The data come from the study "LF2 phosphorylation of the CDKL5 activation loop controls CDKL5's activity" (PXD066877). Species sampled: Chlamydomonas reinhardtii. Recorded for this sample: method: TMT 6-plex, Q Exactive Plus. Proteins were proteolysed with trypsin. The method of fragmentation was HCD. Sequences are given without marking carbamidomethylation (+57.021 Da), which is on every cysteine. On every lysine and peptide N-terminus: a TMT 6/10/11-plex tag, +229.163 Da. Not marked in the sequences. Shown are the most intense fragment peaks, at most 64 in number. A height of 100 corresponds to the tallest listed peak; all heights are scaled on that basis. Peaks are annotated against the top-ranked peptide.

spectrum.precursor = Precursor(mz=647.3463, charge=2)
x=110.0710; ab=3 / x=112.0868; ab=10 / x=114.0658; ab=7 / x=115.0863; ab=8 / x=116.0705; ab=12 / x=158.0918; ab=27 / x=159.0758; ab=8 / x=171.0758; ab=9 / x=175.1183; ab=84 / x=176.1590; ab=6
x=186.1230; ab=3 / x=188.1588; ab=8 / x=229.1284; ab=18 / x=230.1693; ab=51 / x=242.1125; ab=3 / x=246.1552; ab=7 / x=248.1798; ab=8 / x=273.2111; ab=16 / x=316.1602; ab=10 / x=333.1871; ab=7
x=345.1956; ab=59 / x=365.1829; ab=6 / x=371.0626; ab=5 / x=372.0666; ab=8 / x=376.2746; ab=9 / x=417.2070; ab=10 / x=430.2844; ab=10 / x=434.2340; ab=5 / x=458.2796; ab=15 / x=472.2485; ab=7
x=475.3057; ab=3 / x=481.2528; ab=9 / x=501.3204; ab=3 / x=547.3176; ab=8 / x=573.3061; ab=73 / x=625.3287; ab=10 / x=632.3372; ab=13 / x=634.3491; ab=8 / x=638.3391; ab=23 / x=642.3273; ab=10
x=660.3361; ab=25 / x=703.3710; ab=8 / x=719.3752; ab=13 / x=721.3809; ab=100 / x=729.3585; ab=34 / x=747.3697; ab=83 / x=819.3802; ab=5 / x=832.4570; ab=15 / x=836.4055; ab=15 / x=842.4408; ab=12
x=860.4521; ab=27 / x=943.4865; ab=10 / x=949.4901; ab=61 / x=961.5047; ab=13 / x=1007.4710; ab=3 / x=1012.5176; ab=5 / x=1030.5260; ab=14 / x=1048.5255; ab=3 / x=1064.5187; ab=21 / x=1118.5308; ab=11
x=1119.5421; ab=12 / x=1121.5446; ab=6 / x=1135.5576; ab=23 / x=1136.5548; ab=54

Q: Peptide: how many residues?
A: A total of 10 residues.

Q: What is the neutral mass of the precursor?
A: 1292.678 Da. Working: subtract the proton mass 1.00728 from the m/z, then multiply by 2.

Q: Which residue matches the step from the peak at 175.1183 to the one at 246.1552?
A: gap=71.0369; residue=alanine (A); residue mass=71.0371

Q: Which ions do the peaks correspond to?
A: 175.12 is y1 +R | 246.16 is y2 +A | 333.19 is y3 +S | 434.23 is y4 +T | 547.32 is y5 +I | 634.35 is y6 +S | 721.38 is y7 +S | 836.41 is y8 +D | 949.49 is y9 +L | 345.20 is b1 +D | 458.28 is b2 +L | 573.31 is b3 +D | 660.34 is b4 +S | 747.37 is b5 +S | 860.45 is b6 +I | 961.50 is b7 +T | 1048.53 is b8 +S | 158.09 is y1-NH3 | 229.13 is y2-NH3 | 316.16 is y3-NH3 | 417.21 is y4-NH3 | 703.37 is y7-H2O | 819.38 is y8-NH3 | 642.33 is b4-H2O | 729.36 is b5-H2O | 842.44 is b6-H2O | 943.49 is b7-H2O | 1030.53 is b8-H2O | 430.28 is a2 | 719.38 is a5 | 832.46 is a6 | 638.34 is p-H2O++ | 159.08 is int SA | 112.09 is R-NH3 immonium | 230.17 is intact tag

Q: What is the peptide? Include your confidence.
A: DLDSSITSAR
Chance of being right: 99%

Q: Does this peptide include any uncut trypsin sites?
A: No missed sites.